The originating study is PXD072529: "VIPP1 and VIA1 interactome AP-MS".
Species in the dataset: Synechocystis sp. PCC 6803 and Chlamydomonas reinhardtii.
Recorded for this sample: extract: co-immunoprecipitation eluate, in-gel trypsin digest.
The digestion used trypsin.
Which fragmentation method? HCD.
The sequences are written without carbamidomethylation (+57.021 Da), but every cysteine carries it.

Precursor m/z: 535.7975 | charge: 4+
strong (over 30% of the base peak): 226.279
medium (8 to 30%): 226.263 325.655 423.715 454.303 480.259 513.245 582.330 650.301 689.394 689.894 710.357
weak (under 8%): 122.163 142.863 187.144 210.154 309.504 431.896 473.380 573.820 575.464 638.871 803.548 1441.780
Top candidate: HFIDHLTIPSSRPGQPPLK
Reliability: probable
Runners-up: none close
Formula: C98H154N28O26 | Bond coverage: 6 of 18 | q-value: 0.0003 | Protein: isoleucine--tRNA ligase (CHLRE_16g651750v5, A8J9F3) | Order not shown by the fragments: H1-D4, P9-Q15, P16-K19
Peak annotations:
325.655 → b5^2+
423.715 → b7-H2O^2+
454.303 → y4
480.259 → b8-H2O^2+
513.245 → b4
573.820 → y11-NH3^2+
582.330 → y11^2+
638.871 → y12^2+
650.301 → b5
689.394 → y13^2+
689.894 → y13^2+ isotope